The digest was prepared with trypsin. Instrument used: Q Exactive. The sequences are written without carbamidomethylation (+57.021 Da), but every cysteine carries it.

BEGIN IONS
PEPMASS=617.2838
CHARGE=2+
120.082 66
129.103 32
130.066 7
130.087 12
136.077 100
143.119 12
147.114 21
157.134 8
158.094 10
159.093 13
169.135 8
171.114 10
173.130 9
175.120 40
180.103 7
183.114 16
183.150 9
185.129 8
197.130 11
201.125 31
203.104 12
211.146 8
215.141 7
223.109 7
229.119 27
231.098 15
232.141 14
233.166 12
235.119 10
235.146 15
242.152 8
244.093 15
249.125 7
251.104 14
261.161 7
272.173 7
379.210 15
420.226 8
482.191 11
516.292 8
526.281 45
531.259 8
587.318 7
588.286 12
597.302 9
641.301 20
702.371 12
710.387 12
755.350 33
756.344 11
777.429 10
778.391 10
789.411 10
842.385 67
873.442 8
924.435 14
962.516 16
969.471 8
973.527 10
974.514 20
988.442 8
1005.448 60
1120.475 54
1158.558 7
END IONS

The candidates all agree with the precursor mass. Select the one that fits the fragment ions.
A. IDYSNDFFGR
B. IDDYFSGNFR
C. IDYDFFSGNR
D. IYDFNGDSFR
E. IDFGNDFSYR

A.

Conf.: high
What each peak is: y1 (175.120), y2 (232.141), y3 (379.210), y4 (526.281), y5 (641.301), y6 (755.350), y7 (842.385), y8 (1005.448), y9 (1120.475), b2 (229.119), y1-NH3 (158.094), a2 (201.125), int. YS-CO (223.109), int. YS (251.104), F immonium (120.082), Y immonium (136.077)